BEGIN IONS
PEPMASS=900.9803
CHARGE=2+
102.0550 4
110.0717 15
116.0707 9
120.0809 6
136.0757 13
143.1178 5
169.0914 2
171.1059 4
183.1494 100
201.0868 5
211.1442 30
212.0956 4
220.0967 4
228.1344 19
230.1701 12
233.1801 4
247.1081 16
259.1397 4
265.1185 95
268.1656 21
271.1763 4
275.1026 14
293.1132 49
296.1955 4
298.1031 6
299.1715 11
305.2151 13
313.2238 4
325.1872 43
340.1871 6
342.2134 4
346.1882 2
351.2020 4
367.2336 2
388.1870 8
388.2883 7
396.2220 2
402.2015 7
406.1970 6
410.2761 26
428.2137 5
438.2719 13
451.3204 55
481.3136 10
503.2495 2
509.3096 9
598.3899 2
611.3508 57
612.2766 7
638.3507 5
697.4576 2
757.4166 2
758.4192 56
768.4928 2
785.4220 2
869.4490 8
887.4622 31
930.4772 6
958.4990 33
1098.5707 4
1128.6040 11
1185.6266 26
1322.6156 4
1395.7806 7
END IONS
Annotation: y1 451.3204; y2 611.3508; y3 758.4192; y4 887.4622; y5 958.4990; y7 1128.6040; y8 1185.6266; b2 293.1132; b3 406.1970; b4 503.2495; y4-H2O 869.4490; b2-H2O 275.1026; b3-H2O 388.1870; a1 102.0550; a2 265.1185; internal LP-CO 183.1494; internal AE 201.0868; internal LP 211.1442; internal IGG 228.1344; internal PIG 268.1656; internal GGLA 299.1715; internal PIGG 325.1872; internal PIGGL 438.2719; internal PIGGLA 509.3096; Imm-F 120.0809; Imm-Y 136.0757; whole tag 305.2151
ID: EYLPIGGLAEFC[Carbamidomethyl]K[TMTpro] (99%)
PTMs: carbamidomethylation on C12 and a TMTpro tag on K13 | Monoisotopic mass: 1799.9452 Da | Error: +0.4 ppm | Share of listed intensity explained: 77% | Cleavages seen: 10 of 12 | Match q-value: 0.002 | From protein: Aspartate aminotransferase, mitochondrial (GOT2, P00505) | Species: Homo sapiens | Observed mass: 1799.946 Da | Order not fixed by the main ion series: E1-Y2, G7-L8

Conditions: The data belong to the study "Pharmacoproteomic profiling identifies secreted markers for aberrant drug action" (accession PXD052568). The sample originates from Homo sapiens. Conditions of this sample: strain: HepaRG. Cleaved with trypsin.